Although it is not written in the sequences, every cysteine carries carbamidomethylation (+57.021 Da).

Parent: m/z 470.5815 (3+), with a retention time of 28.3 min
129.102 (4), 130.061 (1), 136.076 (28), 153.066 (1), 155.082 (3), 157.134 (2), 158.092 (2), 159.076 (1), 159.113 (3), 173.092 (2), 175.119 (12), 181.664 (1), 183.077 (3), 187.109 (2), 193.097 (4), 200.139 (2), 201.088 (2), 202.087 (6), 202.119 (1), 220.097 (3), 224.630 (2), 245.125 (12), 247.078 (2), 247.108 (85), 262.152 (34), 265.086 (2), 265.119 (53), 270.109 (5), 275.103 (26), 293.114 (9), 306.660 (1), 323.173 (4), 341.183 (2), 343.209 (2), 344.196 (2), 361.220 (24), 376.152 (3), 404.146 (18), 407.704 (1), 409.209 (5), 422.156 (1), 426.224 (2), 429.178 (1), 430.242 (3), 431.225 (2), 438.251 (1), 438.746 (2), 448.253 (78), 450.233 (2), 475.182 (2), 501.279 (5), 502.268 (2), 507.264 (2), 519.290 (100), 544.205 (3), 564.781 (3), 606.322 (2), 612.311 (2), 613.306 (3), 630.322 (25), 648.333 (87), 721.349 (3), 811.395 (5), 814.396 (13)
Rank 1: LAPDAKPYQGGHR [probable]
PTMs: none | Molecular formula: C62H96N20O18 | Monoisotopic mass: 1408.7211 Da | Bond coverage: 6 of 12 | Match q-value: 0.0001 | Source protein: Phenolphthiocerol/phthiocerol polyketide synthase subunit A (ppsA, P9WQE7) | Precursor neutral mass: 1408.723 Da | Order not shown by the fragments: L1-A2, A5-K6, P7-Q9, G10-H12
Interpreted peaks:
129.102 4 unassigned
130.061 1 unassigned
136.076 28 imm. Y
153.066 1 unassigned
155.082 3 unassigned
157.134 2 a2
158.092 2 y1-NH3
159.076 1 unassigned
159.113 3 unassigned
173.092 2 unassigned
175.119 12 y1
181.664 1 unassigned
183.077 3 unassigned
187.109 2 unassigned
193.097 4 unassigned
200.139 2 unassigned
201.088 2 unassigned
202.087 6 unassigned
202.119 1 unassigned
220.097 3 unassigned
224.630 2 unassigned
245.125 12 unassigned
247.078 2 unassigned
247.108 85 unassigned
262.152 34 unassigned
265.086 2 unassigned
265.119 53 unassigned
270.109 5 unassigned
275.103 26 unassigned
293.114 9 unassigned
306.660 1 unassigned
323.173 4 unassigned
341.183 2 unassigned
343.209 2 unassigned
344.196 2 unassigned
361.220 24 unassigned
376.152 3 unassigned
404.146 18 unassigned
407.704 1 y7++
409.209 5 y11+++
422.156 1 unassigned
426.224 2 y4
429.178 1 unassigned
430.242 3 unassigned
431.225 2 unassigned
438.251 1 unassigned
438.746 2 unassigned
448.253 78 unassigned
450.233 2 b5-H2O
475.182 2 unassigned
501.279 5 unassigned
502.268 2 unassigned
507.264 2 y9++
519.290 100 unassigned
544.205 3 unassigned
564.781 3 y10++
606.322 2 unassigned
612.311 2 unassigned
613.306 3 y11++
630.322 25 unassigned
648.333 87 unassigned
721.349 3 unassigned
811.395 5 unassigned
814.396 13 y7
Apparently also in the isolation window: EYEASVSR, 2+, precursor 470.72. Ions: y2 (262.152) | b2 (293.114) | y3 (361.220) | b3 (422.156) | y4 (448.253) | y5 (519.290) | y6 (648.333) | y7 (811.395)

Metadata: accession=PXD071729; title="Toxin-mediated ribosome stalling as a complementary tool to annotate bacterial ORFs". The sample under study is from Mycobacterium tuberculosis H37Rv. Peptides were produced with trypsin as the protease. Analysis was carried out on Orbitrap Eclipse.